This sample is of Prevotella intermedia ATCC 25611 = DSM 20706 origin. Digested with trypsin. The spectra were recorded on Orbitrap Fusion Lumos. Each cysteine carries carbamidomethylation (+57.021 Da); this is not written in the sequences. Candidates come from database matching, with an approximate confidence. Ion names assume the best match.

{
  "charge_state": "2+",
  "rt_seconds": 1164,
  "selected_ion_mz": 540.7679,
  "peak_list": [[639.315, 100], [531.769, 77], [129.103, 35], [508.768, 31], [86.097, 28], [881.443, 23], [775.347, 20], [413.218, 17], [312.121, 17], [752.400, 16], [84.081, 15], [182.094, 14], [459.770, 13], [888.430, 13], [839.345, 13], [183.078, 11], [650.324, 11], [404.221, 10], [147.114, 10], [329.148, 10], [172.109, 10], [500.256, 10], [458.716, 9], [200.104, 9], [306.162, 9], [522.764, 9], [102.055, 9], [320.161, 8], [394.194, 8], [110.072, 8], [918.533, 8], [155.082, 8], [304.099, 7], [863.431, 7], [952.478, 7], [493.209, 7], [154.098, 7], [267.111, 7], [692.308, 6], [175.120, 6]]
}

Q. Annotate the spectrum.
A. 147.114 y1 +K; 413.218 y3 +HE; 639.315 y5 +PE; 320.161 y5^2; 752.400 y6 +L; 881.443 y7 +E; 952.478 y8 +A; 200.104 b2 +QA; 329.148 b3 +E; 129.103 y1-H2O; 863.431 y7-H2O; 182.094 b2-H2O; 183.078 b2-NH3; 312.121 b3-NH3; 650.324 b6-H2O; 394.194 b7-H2O^2; 458.716 b8-H2O^2; 172.109 a2; 531.769 precursor-H2O^2; 267.111 int EH; 493.209 int PEHE; 84.081 immonium K-NH3; 86.097 immonium L/I; 102.055 immonium E; 110.072 immonium H

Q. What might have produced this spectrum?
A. QAELPEHEK 0.99

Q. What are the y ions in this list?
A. y1, y3, y5, y6, y7 and y8.

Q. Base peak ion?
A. The peak at m/z 639.315 is y5: the last 5 residues (PEHEK), charge 1+.